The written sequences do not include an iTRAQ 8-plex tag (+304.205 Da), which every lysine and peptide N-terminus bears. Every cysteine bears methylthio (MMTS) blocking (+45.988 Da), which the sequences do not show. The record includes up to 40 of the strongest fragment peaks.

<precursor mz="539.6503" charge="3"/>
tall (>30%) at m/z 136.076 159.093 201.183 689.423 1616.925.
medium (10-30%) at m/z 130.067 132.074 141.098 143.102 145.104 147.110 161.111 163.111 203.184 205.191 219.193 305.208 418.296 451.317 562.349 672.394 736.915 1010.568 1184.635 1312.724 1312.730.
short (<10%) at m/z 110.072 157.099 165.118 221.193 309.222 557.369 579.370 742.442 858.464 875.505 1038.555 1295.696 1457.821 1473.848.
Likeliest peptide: IRDWYQK (almost certain)
Chemical formula: C61[13C]14H117N19[15N]2O18
Monoisotopic mass: 1615.9296 Da
Mass error: -0.3 ppm
Backbone bonds with an ion: 5 of 6
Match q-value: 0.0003
Protein: Keratin, type I cytoskeletal 19 (KRT19, P08727)
Species: Homo sapiens
Neutral mass: 1615.929 Da
Residues the ladder does not order: R2-D3
Annotation:
- 1616.925: prec
- 159.093: imm. W
- 689.423: b3
- 136.076: imm. Y
- 672.394: b3-NH3
- 451.317: y1
- 418.296: b1
- 1010.568: a5
- 562.349: y2-NH3
- 858.464: b4-NH3
- 579.370: y2
- 1038.555: b5
- 742.442: y3
- 875.505: b4
- 557.369: b2-NH3

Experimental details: The sample originates from Homo sapiens. Digest: trypsin. Instrument for these spectra: TripleTOF 5600.